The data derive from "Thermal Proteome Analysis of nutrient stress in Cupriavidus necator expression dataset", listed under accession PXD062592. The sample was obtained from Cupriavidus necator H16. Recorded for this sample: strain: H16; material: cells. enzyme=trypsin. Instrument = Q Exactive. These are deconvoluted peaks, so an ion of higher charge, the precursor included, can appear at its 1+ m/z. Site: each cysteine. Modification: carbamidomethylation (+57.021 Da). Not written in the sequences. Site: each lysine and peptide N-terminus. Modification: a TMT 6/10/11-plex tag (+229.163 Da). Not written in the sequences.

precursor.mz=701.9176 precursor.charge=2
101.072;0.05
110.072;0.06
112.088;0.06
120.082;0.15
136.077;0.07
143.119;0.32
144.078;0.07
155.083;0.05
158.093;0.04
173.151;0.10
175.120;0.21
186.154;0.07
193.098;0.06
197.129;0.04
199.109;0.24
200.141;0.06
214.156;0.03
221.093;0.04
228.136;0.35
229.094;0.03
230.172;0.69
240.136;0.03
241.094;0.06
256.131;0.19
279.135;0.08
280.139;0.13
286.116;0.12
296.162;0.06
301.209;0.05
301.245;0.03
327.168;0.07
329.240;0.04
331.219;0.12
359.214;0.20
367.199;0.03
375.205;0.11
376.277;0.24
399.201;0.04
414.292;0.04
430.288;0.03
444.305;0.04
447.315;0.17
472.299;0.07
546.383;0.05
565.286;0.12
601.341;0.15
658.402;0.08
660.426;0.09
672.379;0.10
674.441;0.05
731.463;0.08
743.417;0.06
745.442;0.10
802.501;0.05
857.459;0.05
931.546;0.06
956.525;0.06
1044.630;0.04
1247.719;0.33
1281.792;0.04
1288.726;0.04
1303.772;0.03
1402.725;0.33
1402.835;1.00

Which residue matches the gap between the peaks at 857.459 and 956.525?
Measured gap 99.066 versus residue mass 99.068: a match to valine (V).

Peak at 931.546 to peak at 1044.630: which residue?
The gap is 113.084, which matches leucine or isoleucine (L/I), residue mass 113.084.

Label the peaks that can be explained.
[(376.277, "y1"), (447.315, "y2"), (546.383, "y3"), (660.426, "y5"), (731.463, "y6"), (802.501, "y7"), (931.546, "y8"), (1044.630, "y9"), (359.214, "b1"), (472.299, "b2"), (601.341, "b3"), (672.379, "b4"), (743.417, "b5"), (857.459, "b7"), (956.525, "b8"), (430.288, "y2-NH3"), (331.219, "a1"), (444.305, "a2"), (1402.835, "precursor"), (228.136, "int(GVA)"), (230.172, "cleaved tag")]

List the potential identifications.
EIEAAGGVAK
Probability correct: 0.99
Next best: none found

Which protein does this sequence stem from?
Dihydroxy-acid dehydratase (ilvD, Q0K4J3), residues 63 to 72.

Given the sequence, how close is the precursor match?
The expected m/z is 701.9189, making the error -1.9 ppm.

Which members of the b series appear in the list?
b1, b2, b3, b4, b5, b7 and b8.

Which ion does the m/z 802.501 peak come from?
At m/z 802.501 the ion is y7, which denotes the last 7 residues (AAGGVAK), charge 1+.